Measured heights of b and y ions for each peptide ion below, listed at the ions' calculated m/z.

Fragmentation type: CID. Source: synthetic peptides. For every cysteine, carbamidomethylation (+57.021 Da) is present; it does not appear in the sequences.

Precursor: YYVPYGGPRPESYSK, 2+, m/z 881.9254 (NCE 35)
327.1339 9 b(2)
397.2082 1 y(3)
426.2024 3 b(3)
482.2484 1 y(8)²⁺
484.2402 4 y(4)
523.2551 1 b(4)
527.2612 1 b(9)²⁺
539.2698 1 y(10)²⁺
613.2828 1 y(5)
620.8015 3 y(11)²⁺
640.3090 1 b(11)²⁺
669.3279 100 y(12)²⁺
683.8250 1 b(12)²⁺
686.3184 1 b(5)
710.3356 6 y(6)
718.8621 32 y(13)²⁺
743.3399 1 b(6)
765.3566 1 b(13)²⁺
800.3614 4 b(7)
800.3937 4 y(14)²⁺
808.8726 2 b(14)²⁺
866.4366 3 y(7)
897.4141 1 b(8)
963.4894 3 y(8)
1020.5109 4 y(9)
1053.5153 3 b(9)
1077.5323 8 y(10)
1150.5680 1 b(10)
1240.5957 3 y(11)
1279.6106 6 b(11)
1337.6484 38 y(12)
1366.6426 1 b(12)
1436.7168 2 y(13)
1529.7059 3 b(13)
1599.7802 1 y(14)
1616.7380 2 b(14)

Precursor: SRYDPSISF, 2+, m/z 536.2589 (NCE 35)
166.0863 15 y(1)
244.1404 1 b(2)
253.1183 61 y(2)
310.1454 1 b(5)²⁺
366.2024 3 y(3)
407.2037 1 b(3)
410.2034 6 b(7)²⁺
453.7194 36 b(8)²⁺
522.2307 8 b(4)
550.2871 7 y(5)
619.2834 1 b(5)
665.3141 1 y(6)
706.3155 5 b(6)
819.3995 100 b(7)
828.3774 1 y(7)
906.4316 24 b(8)

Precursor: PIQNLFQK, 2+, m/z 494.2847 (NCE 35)
147.1128 2 y(1)
211.1441 21 b(2)
275.1714 4 y(2)
325.1870 1 y(5)²⁺
339.2027 14 b(3)
389.2163 2 y(6)²⁺
422.2398 15 y(3)
445.7584 5 y(7)²⁺
453.2456 4 b(4)
535.3239 5 y(4)
566.3297 11 b(5)
649.3668 26 y(5)
713.3981 6 b(6)
777.4254 100 y(6)
841.4567 9 b(7)
890.5094 11 y(7)

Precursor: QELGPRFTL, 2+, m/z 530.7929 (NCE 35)
233.1496 17 y(2)
258.1085 19 b(2)
317.1896 4 y(5)²⁺
341.1876 1 b(6)²⁺
345.7003 17 y(6)²⁺
371.1925 19 b(3)
380.2180 12 y(3)
402.2423 60 y(7)²⁺
414.7218 2 b(7)²⁺
428.2140 6 b(4)
465.2456 43 b(8)²⁺
525.2667 1 b(5)
536.3191 3 y(4)
633.3719 66 y(5)
681.3679 3 b(6)
690.3933 100 y(6)
803.4774 55 y(7)
828.4363 5 b(7)
929.4839 2 b(8)
932.5200 1 y(8)

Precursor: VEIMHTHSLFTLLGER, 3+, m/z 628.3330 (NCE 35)
175.1190 1 y(1)
181.0951 1 y(3)²⁺
229.1183 15 b(2)
237.6372 1 y(4)²⁺
294.1792 1 y(5)²⁺
304.1616 3 y(2)
305.6545 1 b(5)²⁺
342.2024 6 b(3)
356.1783 1 b(6)²⁺
361.1830 43 y(3)
418.2372 2 y(7)²⁺
424.7078 5 b(7)²⁺
468.2238 20 b(8)²⁺
473.2428 2 b(4)
474.2671 43 y(4)
518.2953 2 y(9)²⁺
524.7659 40 b(9)²⁺
586.8248 1 y(10)²⁺
587.3511 26 y(5)
598.3000 40 b(10)²⁺
610.3018 32 b(5)
637.3486 5 y(11)²⁺
648.8239 24 b(11)²⁺
688.3988 40 y(6)
705.3659 43 b(12)²⁺
705.8781 43 y(12)²⁺
711.3494 2 b(6)
761.9080 49 b(13)²⁺
771.3983 31 y(13)²⁺
790.4187 8 b(14)²⁺
827.9403 100 y(14)²⁺
835.4672 49 y(7)
848.4083 7 b(7)
854.9400 8 b(15)²⁺
892.4616 16 y(15)²⁺
935.4404 3 b(8)
948.5513 9 y(8)
1035.5834 7 y(9)
1048.5244 4 b(9)
1172.6422 2 y(10)
1195.5929 1 b(10)
1273.6899 1 y(11)
1296.6405 1 b(11)
1409.7246 1 b(12)
1410.7488 1 y(12)
1579.8301 1 b(14)

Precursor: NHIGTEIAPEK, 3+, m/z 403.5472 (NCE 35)
147.1128 3 y(1)
183.1002 1 b(3)²⁺
187.1077 4 y(3)²⁺
222.6263 19 y(4)²⁺
252.1091 2 b(2)
262.1348 4 b(5)²⁺
276.1554 4 y(2)
279.1683 39 y(5)²⁺
326.6561 39 b(6)²⁺
343.6896 11 y(6)²⁺
365.1932 20 b(3)
373.2082 100 y(3)
383.1981 96 b(7)²⁺
394.2134 23 y(7)²⁺
418.7167 93 b(8)²⁺
422.2146 4 b(4)
444.2453 89 y(4)
467.2431 1 b(9)²⁺
479.2662 3 y(9)²⁺
523.2623 12 b(5)
531.7643 10 b(10)²⁺
547.7957 7 y(10)²⁺
557.3293 57 y(5)
652.3049 46 b(6)
686.3719 3 y(6)
765.3890 11 b(7)
787.4196 1 y(7)
836.4261 1 b(8)
844.4411 1 y(8)
933.4789 1 b(9)